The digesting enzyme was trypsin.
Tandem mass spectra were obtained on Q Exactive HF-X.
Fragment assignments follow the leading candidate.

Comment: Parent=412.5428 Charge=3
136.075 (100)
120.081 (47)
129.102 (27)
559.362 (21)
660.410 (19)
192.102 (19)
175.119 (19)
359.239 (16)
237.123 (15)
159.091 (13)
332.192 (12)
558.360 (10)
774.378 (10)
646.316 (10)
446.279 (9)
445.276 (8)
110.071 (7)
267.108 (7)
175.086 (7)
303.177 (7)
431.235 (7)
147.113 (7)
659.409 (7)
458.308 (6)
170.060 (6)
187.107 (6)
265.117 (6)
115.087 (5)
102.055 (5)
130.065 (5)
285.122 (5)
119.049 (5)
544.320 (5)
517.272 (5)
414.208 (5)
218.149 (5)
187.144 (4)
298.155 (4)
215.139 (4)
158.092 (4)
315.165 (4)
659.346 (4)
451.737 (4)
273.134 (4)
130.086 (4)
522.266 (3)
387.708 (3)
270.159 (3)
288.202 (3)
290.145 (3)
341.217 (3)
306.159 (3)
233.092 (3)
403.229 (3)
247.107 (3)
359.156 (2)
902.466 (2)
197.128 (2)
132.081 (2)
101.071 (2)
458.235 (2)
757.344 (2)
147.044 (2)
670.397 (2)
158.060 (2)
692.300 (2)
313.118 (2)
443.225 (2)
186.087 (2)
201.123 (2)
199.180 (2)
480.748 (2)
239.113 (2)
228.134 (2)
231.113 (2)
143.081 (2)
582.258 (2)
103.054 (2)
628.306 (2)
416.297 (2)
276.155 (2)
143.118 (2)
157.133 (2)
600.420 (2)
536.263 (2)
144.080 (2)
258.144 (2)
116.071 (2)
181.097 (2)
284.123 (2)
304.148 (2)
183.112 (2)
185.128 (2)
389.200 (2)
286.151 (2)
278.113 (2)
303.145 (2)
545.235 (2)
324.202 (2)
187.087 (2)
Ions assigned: immonium Q 101.071, immonium F 120.081, y1-NH3 158.092, immonium W 159.091, y1 175.119, y2-NH3 286.151, y2 303.177, a2 306.159, int. KDD 359.156, y3-NH3 414.208, y3 431.235, y7-NH3^2 443.225, y7^2 451.737, y8-NH3^2 536.263, y4 544.320, int. WKDD 545.235, y5 659.346, b5 692.300, y6-NH3 757.344, y6 774.378, y7 902.466
Sequence: FWKDDLQQR
Match probability: 99%
PTMs: none | Chemical formula: C56H82N16O16 | Precursor error: -2.3 ppm | Bonds covered: 7 of 8 | Precursor neutral mass: 1234.607 Da | Order not shown by the fragments: F1-W2